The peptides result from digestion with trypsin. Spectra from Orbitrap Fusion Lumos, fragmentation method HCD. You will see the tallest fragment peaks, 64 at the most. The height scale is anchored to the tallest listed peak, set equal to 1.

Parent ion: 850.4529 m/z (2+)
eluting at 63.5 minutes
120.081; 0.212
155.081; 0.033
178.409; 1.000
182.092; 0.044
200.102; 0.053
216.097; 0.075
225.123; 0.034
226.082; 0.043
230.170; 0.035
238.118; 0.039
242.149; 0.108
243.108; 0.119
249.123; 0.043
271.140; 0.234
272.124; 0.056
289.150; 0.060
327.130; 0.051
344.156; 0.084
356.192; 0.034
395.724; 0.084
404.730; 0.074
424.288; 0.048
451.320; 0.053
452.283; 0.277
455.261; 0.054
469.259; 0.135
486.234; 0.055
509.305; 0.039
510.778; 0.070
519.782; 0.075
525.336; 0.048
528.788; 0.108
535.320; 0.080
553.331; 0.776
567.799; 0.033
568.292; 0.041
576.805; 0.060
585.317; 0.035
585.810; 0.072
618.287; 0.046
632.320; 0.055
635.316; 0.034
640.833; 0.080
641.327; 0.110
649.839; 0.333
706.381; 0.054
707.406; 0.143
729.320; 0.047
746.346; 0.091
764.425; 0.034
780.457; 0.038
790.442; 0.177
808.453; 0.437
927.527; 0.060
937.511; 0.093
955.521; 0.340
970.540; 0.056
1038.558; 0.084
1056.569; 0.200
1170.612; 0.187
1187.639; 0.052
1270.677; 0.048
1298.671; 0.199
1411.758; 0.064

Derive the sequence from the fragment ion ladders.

The precursor has m/z 850.4529 and charge 2+, which gives a neutral mass of 1698.891 Da.

b series, read from the N-terminus, beginning at a proton (1.007):
b1 452.283: +451.276 = F with the terminal +304.21
b2 553.331: +101.048 = T
b4 707.406: +154.075 = a gap, perhaps G + P
b5 808.453: +101.047 = T
b6 955.521: +147.068 = F
b7 1056.569: +101.048 = T
b8 1170.612: +114.043 = N
b9 1298.671: +128.059 = Q
b10 1411.758: +113.087 = L/I
The gap from the last b ion to the whole peptide (MH+, less water) is 270.13, which corresponds to a gap, perhaps N + R

The steps fix (tmtpro)-FT{154.075}TFTNQL{270.13}, where a mass stands for residues that they leave open. L = Leu or Ile.

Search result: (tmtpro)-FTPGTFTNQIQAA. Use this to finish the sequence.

Gap 154.075 -> PG (154.074)
Gap 270.13 -> QAA (270.133)
Its calculated mass is 1698.890 Da, and the precursor gives 1698.891.

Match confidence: 0.99
Interpreted peaks:
120.08  immonium F
155.08  int. PG
200.10  int. QA
216.10  int. TN
242.15  int. QI
243.11  int. NQ
249.12  int. TF
271.14  y3-H2O
272.12  y3-NH3
289.15  y3
344.16  int. TNQ
356.19  int. NQI
424.29  a1
452.28  b1
525.34  a2
535.32  b2-H2O
553.33  b2
618.29  int. PGTFTN
707.41  b4
780.46  a5
790.44  b5-H2O
808.45  b5
927.53  a6
937.51  b6-H2O
955.52  b6
1038.56  b7-H2O
1056.57  b7
1170.61  b8
1270.68  a9
1298.67  b9
1411.76  b10